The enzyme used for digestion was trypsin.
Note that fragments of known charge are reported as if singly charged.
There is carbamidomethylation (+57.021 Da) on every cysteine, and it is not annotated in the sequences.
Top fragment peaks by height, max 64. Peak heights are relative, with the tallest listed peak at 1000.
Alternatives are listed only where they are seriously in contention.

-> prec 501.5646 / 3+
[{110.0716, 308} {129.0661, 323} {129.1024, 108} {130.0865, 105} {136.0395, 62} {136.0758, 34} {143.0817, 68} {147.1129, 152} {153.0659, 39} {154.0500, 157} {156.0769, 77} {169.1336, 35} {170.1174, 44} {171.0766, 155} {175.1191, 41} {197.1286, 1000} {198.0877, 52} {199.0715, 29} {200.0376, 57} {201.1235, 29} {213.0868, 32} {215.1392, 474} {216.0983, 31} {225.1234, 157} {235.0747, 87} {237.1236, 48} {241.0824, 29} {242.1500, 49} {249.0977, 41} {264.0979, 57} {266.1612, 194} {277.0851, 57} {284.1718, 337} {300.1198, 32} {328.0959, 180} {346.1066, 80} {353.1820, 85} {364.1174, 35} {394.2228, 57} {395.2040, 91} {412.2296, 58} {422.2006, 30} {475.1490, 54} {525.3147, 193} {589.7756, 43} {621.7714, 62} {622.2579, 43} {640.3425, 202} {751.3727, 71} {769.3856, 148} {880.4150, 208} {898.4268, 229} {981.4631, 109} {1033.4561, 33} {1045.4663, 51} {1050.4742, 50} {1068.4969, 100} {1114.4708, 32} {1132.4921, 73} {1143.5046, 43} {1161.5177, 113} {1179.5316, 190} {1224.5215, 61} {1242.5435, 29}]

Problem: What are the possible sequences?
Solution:
1) EIQSM[Oxidation]EEDLQHK - 99%

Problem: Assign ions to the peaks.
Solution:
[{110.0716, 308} [imm H] {129.0661, 323} [none] {129.1024, 108} [y1-H2O] {130.0865, 105} [y1-NH3] {136.0395, 62} [none] {136.0758, 34} [none] {143.0817, 68} [none] {147.1129, 152} [y1] {153.0659, 39} [none] {154.0500, 157} [none] {156.0769, 77} [none] {169.1336, 35} [none] {170.1174, 44} [none] {171.0766, 155} [none] {175.1191, 41} [none] {197.1286, 1000} [none] {198.0877, 52} [QS-H2O internal] {199.0715, 29} [none] {200.0376, 57} [none] {201.1235, 29} [none] {213.0868, 32} [none] {215.1392, 474} [a2] {216.0983, 31} [QS internal] {225.1234, 157} [b2-H2O] {235.0747, 87} [SM[Oxidation] internal] {237.1236, 48} [none] {241.0824, 29} [none] {242.1500, 49} [IQ internal] {249.0977, 41} [none] {264.0979, 57} [none] {266.1612, 194} [y2-H2O] {277.0851, 57} [M[Oxidation]E internal] {284.1718, 337} [y2] {300.1198, 32} [none] {328.0959, 180} [none] {346.1066, 80} [SM[Oxidation]E-H2O internal] {353.1820, 85} [b3-H2O] {364.1174, 35} [SM[Oxidation]E internal] {394.2228, 57} [y3-H2O] {395.2040, 91} [y3-NH3] {412.2296, 58} [y3] {422.2006, 30} [none] {475.1490, 54} [none] {525.3147, 193} [y4] {589.7756, 43} [none] {621.7714, 62} [y10-H2O^2] {622.2579, 43} [none] {640.3425, 202} [y5] {751.3727, 71} [y6-H2O] {769.3856, 148} [y6] {880.4150, 208} [y7-H2O] {898.4268, 229} [y7] {981.4631, 109} [y8-CH4SO] {1033.4561, 33} [none] {1045.4663, 51} [y8] {1050.4742, 50} [none] {1068.4969, 100} [y9-CH4SO] {1114.4708, 32} [none] {1132.4921, 73} [y9] {1143.5046, 43} [none] {1161.5177, 113} [none] {1179.5316, 190} [none] {1224.5215, 61} [none] {1242.5435, 29} [y10-H2O]]

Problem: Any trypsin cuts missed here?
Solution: Missed cleavages: none.

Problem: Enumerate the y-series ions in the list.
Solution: y1, y2, y3, y4, y5, y6, y7, y8 and y9.

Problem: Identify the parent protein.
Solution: Structural maintenance of chromosomes protein (LOC118268960, A0A2H1WK95, Spodoptera frugiperda), residues 235 to 246.